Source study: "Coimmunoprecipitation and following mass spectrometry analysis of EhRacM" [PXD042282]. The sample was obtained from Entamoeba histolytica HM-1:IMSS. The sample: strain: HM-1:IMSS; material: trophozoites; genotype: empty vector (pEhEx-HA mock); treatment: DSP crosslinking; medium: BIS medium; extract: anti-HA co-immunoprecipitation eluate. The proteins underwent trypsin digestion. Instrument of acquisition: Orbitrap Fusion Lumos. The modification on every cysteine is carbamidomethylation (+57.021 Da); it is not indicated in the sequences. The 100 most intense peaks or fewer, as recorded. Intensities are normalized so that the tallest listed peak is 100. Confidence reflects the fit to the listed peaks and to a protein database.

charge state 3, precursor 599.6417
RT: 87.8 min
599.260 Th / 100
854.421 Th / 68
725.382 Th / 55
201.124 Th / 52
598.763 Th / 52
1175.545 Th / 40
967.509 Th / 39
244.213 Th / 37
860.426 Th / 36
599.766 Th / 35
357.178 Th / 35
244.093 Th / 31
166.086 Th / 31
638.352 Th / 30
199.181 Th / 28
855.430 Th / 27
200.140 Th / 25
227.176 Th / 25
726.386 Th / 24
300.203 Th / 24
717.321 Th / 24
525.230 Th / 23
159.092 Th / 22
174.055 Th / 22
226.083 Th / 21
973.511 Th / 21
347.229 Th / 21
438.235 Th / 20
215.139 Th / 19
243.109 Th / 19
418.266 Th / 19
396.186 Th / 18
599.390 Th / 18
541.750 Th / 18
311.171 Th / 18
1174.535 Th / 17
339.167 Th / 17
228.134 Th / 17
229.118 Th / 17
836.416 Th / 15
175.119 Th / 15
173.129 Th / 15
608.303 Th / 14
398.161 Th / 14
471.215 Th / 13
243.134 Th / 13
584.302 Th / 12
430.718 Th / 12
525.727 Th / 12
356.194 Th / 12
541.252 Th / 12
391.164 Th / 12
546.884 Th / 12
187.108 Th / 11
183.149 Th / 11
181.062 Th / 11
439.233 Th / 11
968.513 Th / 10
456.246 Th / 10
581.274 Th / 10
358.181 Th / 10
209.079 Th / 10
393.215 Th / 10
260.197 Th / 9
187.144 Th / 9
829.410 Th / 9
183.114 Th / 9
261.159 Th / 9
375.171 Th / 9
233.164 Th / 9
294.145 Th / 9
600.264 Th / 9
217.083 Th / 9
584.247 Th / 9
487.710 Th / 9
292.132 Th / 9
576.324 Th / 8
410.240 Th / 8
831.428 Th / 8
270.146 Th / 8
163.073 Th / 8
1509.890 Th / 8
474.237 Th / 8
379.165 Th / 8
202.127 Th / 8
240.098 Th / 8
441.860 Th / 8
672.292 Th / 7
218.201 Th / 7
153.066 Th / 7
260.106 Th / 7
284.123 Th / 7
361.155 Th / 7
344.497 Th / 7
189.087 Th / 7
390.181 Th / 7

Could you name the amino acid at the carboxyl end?
Lysine (K)

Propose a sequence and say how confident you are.
ENIVCTLIESGYASLK
Probability correct: 0.99

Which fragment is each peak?
mz,ion
260.20,y(2)
347.23,y(3)
418.27,y(4)
638.35,y(6)
725.38,y(7)
854.42,y(8)
967.51,y(9)
244.09,b(2)
357.18,b(3)
456.25,b(4)
717.32,b(6)
201.12,y(4)-NH3^2+
836.42,y(8)-H2O
226.08,b(2)-H2O
339.17,b(3)-H2O
438.24,b(4)-H2O
361.16,internal VCT
375.17,internal CTL
474.24,internal IVCT
358.18,b(3) isotope
726.39,y(7) isotope
855.43,y(8) isotope
968.51,y(9) isotope

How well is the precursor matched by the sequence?
That is an error of +0.4 ppm, since the calculated m/z is 599.6415.